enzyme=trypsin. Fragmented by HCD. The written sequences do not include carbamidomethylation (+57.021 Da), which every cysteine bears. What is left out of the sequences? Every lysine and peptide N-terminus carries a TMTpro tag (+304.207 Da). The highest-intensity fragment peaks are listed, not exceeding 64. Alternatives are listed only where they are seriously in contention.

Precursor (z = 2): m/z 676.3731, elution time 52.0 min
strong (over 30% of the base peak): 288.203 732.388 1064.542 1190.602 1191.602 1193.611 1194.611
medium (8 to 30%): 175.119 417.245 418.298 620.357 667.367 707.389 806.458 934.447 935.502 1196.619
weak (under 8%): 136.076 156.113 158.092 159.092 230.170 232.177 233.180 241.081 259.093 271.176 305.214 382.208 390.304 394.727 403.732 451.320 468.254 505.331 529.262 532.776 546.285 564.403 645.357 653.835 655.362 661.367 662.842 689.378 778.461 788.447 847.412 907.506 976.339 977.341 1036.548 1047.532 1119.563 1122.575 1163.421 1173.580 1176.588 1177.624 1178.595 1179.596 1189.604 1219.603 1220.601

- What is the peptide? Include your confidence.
  LSDSVEELR
Confidence: high, 99%
Runners-up: nothing close

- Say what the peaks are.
  y1 175.12
y2 288.20
y3 417.25
y4 546.29
y5 645.36
y6 732.39
y7 847.41
y8 934.45
b1 418.30
b2 505.33
b3 620.36
b4 707.39
b5 806.46
b6 935.50
b7 1064.54
b8 1177.62
y1-NH3 158.09
y2-NH3 271.18
y4-NH3 529.26
b4-H2O 689.38
b5-H2O 788.45
a1 390.30
a5 778.46
a6 907.51
a7 1036.55
prec-H2O++ 667.37
internal EE-H2O 241.08
internal EE 259.09
intact tag 305.21

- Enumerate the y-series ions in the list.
  y1, y2, y3, y4, y5, y6, y7 and y8.

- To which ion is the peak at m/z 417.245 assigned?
  At m/z 417.245: y3, corresponding to the last 3 residues (ELR), charge 1+.

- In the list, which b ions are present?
  b1, b2, b3, b4, b5, b6, b7 and b8.

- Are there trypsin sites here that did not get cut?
  No.